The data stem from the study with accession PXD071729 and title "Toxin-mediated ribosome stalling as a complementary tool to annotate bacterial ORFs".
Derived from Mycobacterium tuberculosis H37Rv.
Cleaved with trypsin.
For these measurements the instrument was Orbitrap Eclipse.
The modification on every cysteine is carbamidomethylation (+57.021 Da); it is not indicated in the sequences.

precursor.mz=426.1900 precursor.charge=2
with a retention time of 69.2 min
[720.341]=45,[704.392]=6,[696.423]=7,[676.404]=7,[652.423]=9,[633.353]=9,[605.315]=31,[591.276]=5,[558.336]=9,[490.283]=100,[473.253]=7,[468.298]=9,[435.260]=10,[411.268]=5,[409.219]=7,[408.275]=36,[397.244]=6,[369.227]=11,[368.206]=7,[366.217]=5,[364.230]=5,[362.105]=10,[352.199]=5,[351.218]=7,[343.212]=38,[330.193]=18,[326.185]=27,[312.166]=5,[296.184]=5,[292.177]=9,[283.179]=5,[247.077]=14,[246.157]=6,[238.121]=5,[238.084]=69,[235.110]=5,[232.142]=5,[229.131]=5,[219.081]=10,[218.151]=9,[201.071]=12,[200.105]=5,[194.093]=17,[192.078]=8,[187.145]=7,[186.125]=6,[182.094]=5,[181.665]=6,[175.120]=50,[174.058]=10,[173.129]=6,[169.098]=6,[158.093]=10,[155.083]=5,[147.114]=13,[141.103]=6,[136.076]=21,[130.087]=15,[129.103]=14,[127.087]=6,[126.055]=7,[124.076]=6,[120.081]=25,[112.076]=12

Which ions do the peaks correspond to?
Imm-F: 120.081
int. PA-CO: 141.103
y1-NH3: 158.093
int. PA: 169.098
y1: 175.120
a2: 219.081
y2-NH3: 229.131
y2: 246.157
b2: 247.077
y3-NH3: 326.185
y3: 343.212
b3: 362.105
y4-NH3: 473.253
y4: 490.283
y5: 605.315
y6: 720.341

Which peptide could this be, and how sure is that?
MDDFPAR
Chance of being right: 99%
Probably co-isolated: GPGRPPAAK, charge 2, m/z 425.75; its peaks: y1 147.114, b2 155.083, y2 218.151, b4 368.206, b7 633.353, y7 696.423, b8 704.392